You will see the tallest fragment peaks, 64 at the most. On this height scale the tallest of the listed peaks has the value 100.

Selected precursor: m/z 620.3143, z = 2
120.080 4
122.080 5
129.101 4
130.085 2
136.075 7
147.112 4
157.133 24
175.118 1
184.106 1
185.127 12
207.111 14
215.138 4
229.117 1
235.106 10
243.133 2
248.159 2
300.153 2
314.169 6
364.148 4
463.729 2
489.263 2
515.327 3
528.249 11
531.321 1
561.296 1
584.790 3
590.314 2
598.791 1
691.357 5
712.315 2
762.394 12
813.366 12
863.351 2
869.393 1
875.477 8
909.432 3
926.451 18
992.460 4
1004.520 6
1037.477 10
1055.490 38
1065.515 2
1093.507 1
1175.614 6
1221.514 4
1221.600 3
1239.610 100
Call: AIELTEQANTK, carrying a sodium ion in place of a proton (+21.982 Da) at an undetermined site - high, 90%
Precursor neutral mass: 1238.614 Da
What each peak is: 1239.61 (parent+), 1055.49 (y9+), 157.13 (a2+), 926.45 (y8+), 813.37 (y7+), 185.13 (b2+), 528.25 (y9++), 1037.48 (y9-H2O+), 314.17 (b3+), 215.14 (int. LT), 992.46 (b9+), 147.11 (y1+), 129.10 (y1-H2O+), 909.43 (y8-NH3+), 584.79 (y10++), 248.16 (y2+), 463.73 (y8++), 243.13 (int. IE), 712.32 (y6+), 1065.52 (a10+), 130.09 (y1-NH3+), 561.30 (y5+), 1093.51 (b10+)

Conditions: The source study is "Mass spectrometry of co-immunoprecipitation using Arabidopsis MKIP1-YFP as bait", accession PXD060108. Sample: Arabidopsis thaliana. Experimental condition: strain: Col-0; extract: anti-YFP co-immunoprecipitate. Protein cleavage by trypsin. The instrument was Q Exactive. Fragment peaks have been charge-reduced to 1+ wherever their charge could be determined.